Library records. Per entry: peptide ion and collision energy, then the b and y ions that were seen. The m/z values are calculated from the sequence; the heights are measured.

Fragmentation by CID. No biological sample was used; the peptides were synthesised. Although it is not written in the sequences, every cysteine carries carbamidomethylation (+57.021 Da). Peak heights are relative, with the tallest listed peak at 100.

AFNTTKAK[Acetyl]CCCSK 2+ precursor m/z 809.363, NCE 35
BEGIN PEAKS
234.14 / 1.0 = y2
333.16 / 1.0 = b3
394.18 / 3.0 = y3
434.20 / 4.0 = b4
442.67 / 1.0 = y6^2+
452.75 / 2.0 = b8^2+
535.25 / 5.0 = b5
542.24 / 4.0 = y8^2+
554.21 / 18.0 = y4
592.76 / 3.0 = y9^2+
643.29 / 9.0 = y10^2+
663.35 / 15.0 = b6
692.79 / 4.0 = b11^2+
700.31 / 25.0 = y11^2+
714.24 / 49.0 = y5
734.38 / 15.0 = b7
736.31 / 2.0 = b12^2+
773.84 / 15.0 = y12^2+
884.34 / 43.0 = y6
904.49 / 20.0 = b8
955.38 / 100.0 = y7
1064.52 / 10.0 = b9
1083.47 / 42.0 = y8
1184.52 / 24.0 = y9
1224.55 / 6.0 = b10
1285.57 / 7.0 = y10
1384.58 / 4.0 = b11
1399.61 / 6.0 = y11
1471.61 / 6.0 = b12
END PEAKS

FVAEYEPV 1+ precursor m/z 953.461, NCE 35
BEGIN PEAKS
447.22 / 3.0 = b4
610.29 / 8.0 = b5
636.29 / 3.0 = y5
707.32 / 4.0 = y6
739.33 / 100.0 = b6
806.39 / 4.0 = y7
836.38 / 4.0 = b7
END PEAKS

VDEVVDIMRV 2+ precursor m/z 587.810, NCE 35
BEGIN PEAKS
215.10 / 8.0 = b2
274.19 / 11.0 = y2
344.15 / 15.0 = b3
405.23 / 24.0 = y3
416.24 / 1.0 = y7^2+
443.21 / 25.0 = b4
480.76 / 4.0 = y8^2+
518.31 / 11.0 = y4
529.27 / 100.0 = b9^2+
538.28 / 3.0 = y9^2+
542.28 / 25.0 = b5
633.34 / 40.0 = y5
657.31 / 6.0 = b6
732.41 / 49.0 = y6
770.39 / 14.0 = b7
831.48 / 10.0 = y7
901.43 / 9.0 = b8
960.52 / 9.0 = y8
1057.53 / 3.0 = b9
1075.55 / 2.0 = y9
END PEAKS

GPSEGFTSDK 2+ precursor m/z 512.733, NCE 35
BEGIN PEAKS
155.08 / 7.8 = b2
242.11 / 10.0 = b3
262.14 / 4.4 = y2
349.17 / 16.7 = y3
371.16 / 15.6 = b4
392.18 / 2.2 = y7^2+
435.70 / 11.1 = y8^2+
450.22 / 26.7 = y4
484.22 / 28.9 = y9^2+
575.25 / 5.6 = b6
597.29 / 32.2 = y5
654.31 / 100.0 = y6
676.29 / 3.3 = b7
763.33 / 2.2 = b8
783.35 / 33.3 = y7
870.38 / 61.1 = y8
878.35 / 7.8 = b9
END PEAKS

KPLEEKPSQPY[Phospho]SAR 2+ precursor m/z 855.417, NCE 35
BEGIN PEAKS
333.19 / 1.0 = y3
339.24 / 2.0 = b3
468.28 / 6.0 = b4
597.32 / 22.0 = b5
621.78 / 2.0 = y10^2+
673.27 / 39.0 = y5
686.30 / 6.0 = y11^2+
725.42 / 59.0 = b6
742.84 / 86.0 = y12^2+
768.36 / 3.0 = b13^2+
791.37 / 47.0 = y13^2+
801.33 / 6.0 = y6
822.47 / 5.0 = b7
888.36 / 16.0 = y7
909.50 / 4.0 = b8
985.41 / 100.0 = y8
1037.56 / 30.0 = b9
1113.51 / 19.0 = y9
1134.62 / 1.0 = b10
1242.55 / 7.0 = y10
1371.59 / 11.0 = y11
1377.65 / 2.0 = b11
1484.68 / 5.0 = y12
1535.71 / 4.0 = b13
END PEAKS

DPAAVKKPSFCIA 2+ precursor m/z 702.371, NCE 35
BEGIN PEAKS
284.12 / 5.0 = b3
355.16 / 9.0 = b4
454.23 / 8.0 = b5
560.81 / 4.0 = y10^2+
596.33 / 6.0 = y11^2+
597.27 / 2.0 = y5
601.31 / 4.0 = b11^2+
644.86 / 100.0 = y12^2+
657.85 / 6.0 = b12^2+
694.32 / 5.0 = y6
710.42 / 1.0 = b7
822.42 / 6.0 = y7
950.51 / 8.0 = y8
1041.57 / 1.0 = b10
1049.58 / 4.0 = y9
1120.62 / 3.0 = y10
END PEAKS

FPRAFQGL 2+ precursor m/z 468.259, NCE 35
BEGIN PEAKS
189.12 / 40.0 = y2
245.13 / 6.0 = b2
310.17 / 2.0 = b5^2+
317.18 / 10.0 = y3
346.20 / 2.0 = y6^2+
374.20 / 37.0 = b6^2+
394.72 / 40.0 = y7^2+
401.23 / 13.0 = b3
402.71 / 41.0 = b7^2+
472.27 / 2.0 = b4
535.29 / 5.0 = y5
619.34 / 34.0 = b5
691.39 / 17.0 = y6
747.39 / 100.0 = b6
788.44 / 12.0 = y7
804.42 / 32.0 = b7
END PEAKS

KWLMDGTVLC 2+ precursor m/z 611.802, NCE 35
BEGIN PEAKS
179.05 / 18.0 = y1
292.13 / 47.0 = y2
315.18 / 2.0 = b2
391.20 / 7.0 = y3
428.27 / 10.0 = b3
466.24 / 2.0 = b8^2+
492.25 / 2.0 = y4
522.78 / 7.0 = b9^2+
549.27 / 9.0 = y5
559.31 / 18.0 = b4
664.30 / 14.0 = y6
674.33 / 14.0 = b5
731.35 / 2.0 = b6
795.34 / 16.0 = y7
832.40 / 14.0 = b7
908.42 / 5.0 = y8
931.47 / 87.0 = b8
1044.55 / 100.0 = b9
END PEAKS

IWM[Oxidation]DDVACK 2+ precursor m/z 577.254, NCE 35
BEGIN PEAKS
300.17 / 28.0 = b2
307.14 / 6.0 = y2
378.18 / 12.0 = y3
427.67 / 2.0 = y7^2+
447.21 / 4.0 = b3
477.25 / 8.0 = y4
520.71 / 46.0 = y8^2+
562.23 / 4.0 = b4
592.28 / 6.0 = y5
677.26 / 6.0 = b5
707.30 / 31.0 = y6
776.33 / 6.0 = b6
847.37 / 4.0 = b7
854.34 / 100.0 = y7
1007.40 / 6.0 = b8
1040.42 / 6.0 = y8
END PEAKS

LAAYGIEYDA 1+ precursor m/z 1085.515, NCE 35
BEGIN PEAKS
476.25 / 8.0 = b5
497.19 / 2.0 = y4
589.33 / 28.0 = b6
610.27 / 3.0 = y5
667.29 / 9.0 = y6
718.38 / 50.0 = b7
830.36 / 39.0 = y7
881.44 / 71.0 = b8
901.39 / 35.0 = y8
972.43 / 2.0 = y9
996.47 / 100.0 = b9
END PEAKS

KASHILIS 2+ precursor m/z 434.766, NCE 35
BEGIN PEAKS
219.13 / 9.0 = y2
325.70 / 21.0 = b6^2+
332.22 / 1.0 = y3
382.24 / 100.0 = b7^2+
424.23 / 3.0 = b4
537.31 / 8.0 = b5
650.40 / 28.0 = b6
740.43 / 2.0 = y7
763.48 / 4.0 = b7
END PEAKS

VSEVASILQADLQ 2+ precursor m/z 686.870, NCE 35
BEGIN PEAKS
260.16 / 15.6 = y2
316.15 / 8.9 = b3
375.19 / 15.6 = y3
415.22 / 20.0 = b4
446.22 / 64.5 = y4
486.26 / 44.4 = b5
573.29 / 35.5 = b6
574.28 / 100.0 = y5
799.46 / 51.1 = b8
800.45 / 77.8 = y7
887.48 / 68.9 = y8
927.51 / 62.2 = b9
958.52 / 46.7 = y9
998.55 / 24.4 = b10
1057.59 / 8.9 = y10
1113.58 / 24.4 = b11
1226.66 / 53.3 = b12
END PEAKS

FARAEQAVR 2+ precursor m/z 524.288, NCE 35
BEGIN PEAKS
175.12 / 42.0 = y1
219.11 / 9.0 = b2
274.19 / 6.0 = y2
288.15 / 2.0 = b5^2+
345.22 / 10.0 = y3
352.18 / 5.0 = b6^2+
375.21 / 23.0 = b3
387.70 / 7.0 = b7^2+
415.24 / 19.0 = y7^2+
437.23 / 2.0 = b8^2+
446.25 / 7.0 = b4
450.75 / 13.0 = y8^2+
473.28 / 77.0 = y4
575.29 / 62.0 = b5
602.33 / 32.0 = y5
673.36 / 100.0 = y6
703.35 / 20.0 = b6
774.39 / 68.0 = b7
829.46 / 2.0 = y7
873.46 / 88.0 = b8
END PEAKS